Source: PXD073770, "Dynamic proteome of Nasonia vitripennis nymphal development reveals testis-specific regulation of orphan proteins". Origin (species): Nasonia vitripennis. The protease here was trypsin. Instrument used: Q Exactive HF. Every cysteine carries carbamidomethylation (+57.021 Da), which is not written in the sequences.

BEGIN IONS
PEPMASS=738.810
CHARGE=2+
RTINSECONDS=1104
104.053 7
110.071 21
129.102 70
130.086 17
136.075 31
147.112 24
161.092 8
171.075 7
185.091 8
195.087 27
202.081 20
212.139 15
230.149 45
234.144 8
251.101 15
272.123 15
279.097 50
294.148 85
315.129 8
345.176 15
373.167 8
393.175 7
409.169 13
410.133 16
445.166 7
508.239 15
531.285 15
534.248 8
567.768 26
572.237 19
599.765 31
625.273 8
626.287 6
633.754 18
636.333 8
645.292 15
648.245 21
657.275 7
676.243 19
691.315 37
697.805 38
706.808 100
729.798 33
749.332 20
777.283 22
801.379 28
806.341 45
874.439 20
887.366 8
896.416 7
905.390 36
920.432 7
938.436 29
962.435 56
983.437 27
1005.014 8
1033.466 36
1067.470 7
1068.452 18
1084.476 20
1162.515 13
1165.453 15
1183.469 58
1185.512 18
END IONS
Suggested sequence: YDMEHTKYDM(ox)K (confident)
Explained intensity: 65% | Bonds covered: 10 of 10 | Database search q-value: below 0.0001 | Protein's organism: Nasonia vitripennis | Precursor neutral mass: 1475.605 Da | Stretches of unproven order: none
Labelled peaks: 104.053 imm. M, 110.071 imm. H, 129.102 y(1)-H2O, 130.086 y(1)-NH3, 136.075 imm. Y, 147.112 y(1), 230.149 y(2)-CH4SO, 251.101 a(2), 279.097 b(2), 294.148 y(2), 345.176 y(3)-CH4SO, 409.169 y(3), 410.133 b(3), 508.239 y(4)-CH4SO, 534.248 y(8)^2, 567.768 y(9)-CH4SO^2, 572.237 y(4), 599.765 y(9)^2, 625.273 y(10)-CH4SO^2, 636.333 y(5)-CH4SO, 648.245 a(5), 657.275 y(10)^2, 676.243 b(5), 706.808 p-CH4SO^2, 729.798 p-H2O^2, 777.283 b(6), 801.379 y(6), 874.439 y(7)-CH4SO, 887.366 b(7)-H2O, 905.390 b(7), 920.432 y(7)-H2O, 938.436 y(7), 1067.470 y(8), 1068.452 b(8), 1165.453 b(9)-H2O, 1183.469 b(9)
Further peaks fit a co-eluting peptide: NSNEAGVDCPSTAR (2+), giving 202.081 b(2), 445.166 b(4), 531.285 y(5), 691.315 y(6), 806.341 y(7), 962.435 y(9), 1033.466 y(10), 1162.515 y(11)